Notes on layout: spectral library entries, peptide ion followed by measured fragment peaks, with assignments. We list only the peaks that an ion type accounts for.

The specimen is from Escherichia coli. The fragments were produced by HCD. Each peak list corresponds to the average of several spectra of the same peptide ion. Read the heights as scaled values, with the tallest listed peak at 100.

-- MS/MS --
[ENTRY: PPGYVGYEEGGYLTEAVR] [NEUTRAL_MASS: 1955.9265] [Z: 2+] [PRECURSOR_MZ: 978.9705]
m/z;Rel. Int.;Ion
136.07;24;imm. Y
155.08;20;int PG
175.12;30;y1
252.13;12;b3
318.14;49;int PGY
345.22;17;y3
387.20;28;a4
415.20;39;b4
417.21;13;int PGYV
486.27;28;a5
514.26;23;b5
575.31;13;y5
908.47;13;y8
930.44;35;y17++
965.50;39;y9
1094.54;35;y10
1223.59;42;y11
1386.66;24;y12
1443.67;100;y13
1542.74;34;y14
1762.83;16;y16
1859.88;12;y17
Probability: 0.99

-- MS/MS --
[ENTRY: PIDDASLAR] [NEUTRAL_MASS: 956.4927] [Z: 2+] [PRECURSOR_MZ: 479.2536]
m/z;Rel. Int.;Ion
112.09;5;imm. R-NH3
158.09;7;y1-NH3
175.12;39;y1
183.15;100;a2
211.14;13;b2
229.13;5;y2-NH3
246.16;5;y2
326.17;6;b3
446.27;7;y4
517.31;34;y5
632.34;19;y6
747.36;43;y7
860.45;19;y8
Probability: 0.99

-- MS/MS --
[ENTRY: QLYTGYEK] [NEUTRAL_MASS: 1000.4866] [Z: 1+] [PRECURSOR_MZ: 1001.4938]
m/z;Rel. Int.;Ion
84.08;11;imm. K-NH3
101.07;13;a1
129.10;24;y1-H2O
136.08;100;imm. Y
147.11;33;y1
193.10;6;int GY-CO
214.15;41;a2
221.09;13;int GY
242.15;42;b2
258.14;33;y2-H2O
265.12;13;int YT
276.16;37;y2
293.11;14;int YE
405.21;22;b3
439.22;35;y3
451.18;15;int TGYE
489.23;17;b4-NH3
496.24;66;y4
546.25;29;b5-NH3
597.29;79;y5
760.35;56;y6
983.48;41;precursor-H2O
984.47;74;precursor-NH3
Probability: 0.99

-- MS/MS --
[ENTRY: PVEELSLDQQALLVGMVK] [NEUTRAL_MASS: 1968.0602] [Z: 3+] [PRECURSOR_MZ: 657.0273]
m/z;Rel. Int.;Ion
129.10;98;y1-H2O
130.09;82;y1-NH3
147.11;100;y1
169.13;34;a2
197.13;54;b2
434.24;59;y4
455.22;49;b4
533.31;45;y5
637.32;42;b6-H2O
646.40;52;y6
655.33;38;b6
759.48;57;y7
830.52;65;y8
Probability: 0.99

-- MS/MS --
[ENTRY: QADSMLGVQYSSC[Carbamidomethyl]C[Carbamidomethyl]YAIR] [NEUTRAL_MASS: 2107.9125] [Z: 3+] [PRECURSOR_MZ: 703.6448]
m/z;Rel. Int.;Ion
157.10;23;int GV
175.12;72;y1
228.13;29;int VQ
285.16;17;int GVQ
288.20;40;y2
359.24;27;y3
385.13;15;b4-NH3
498.17;15;int YSSC[Carbamidomethyl]
515.19;13;b5-H2O
522.30;24;y4
682.33;44;y5
685.30;33;b7-H2O
686.29;28;b7-H2O isotope
842.36;43;y6
843.38;17;y6 isotope
929.40;70;y7
1016.43;100;y8
1179.49;72;y9
Probability: 0.99

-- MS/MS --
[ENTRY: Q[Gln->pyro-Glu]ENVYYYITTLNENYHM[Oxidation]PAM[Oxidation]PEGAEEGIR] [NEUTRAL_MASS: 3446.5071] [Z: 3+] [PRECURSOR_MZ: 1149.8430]
m/z;Rel. Int.;Ion
175.12;6;y1
241.08;7;b2
327.13;5;a3
345.22;6;y3
355.12;49;b3
426.20;84;a4
454.19;100;b4
617.26;61;b5
731.37;6;y7
780.32;26;b6
943.39;5;b7
957.47;28;y9
1038.93;6;y18++
1039.44;16;b8-NH3
1040.50;4;y10-CH4SO
1164.53;22;y21-CH4SO++
1196.53;14;y21++
1208.58;18;y12-CH4SO
1221.07;6;y22-CH4SO++
1221.57;14;y22-CH4SO++ isotope
1253.06;5;y22++
1253.57;5;y22++ isotope
1272.59;30;y12
1302.61;16;y23-CH4SO++
1334.60;13;y23++
Probability: 0.99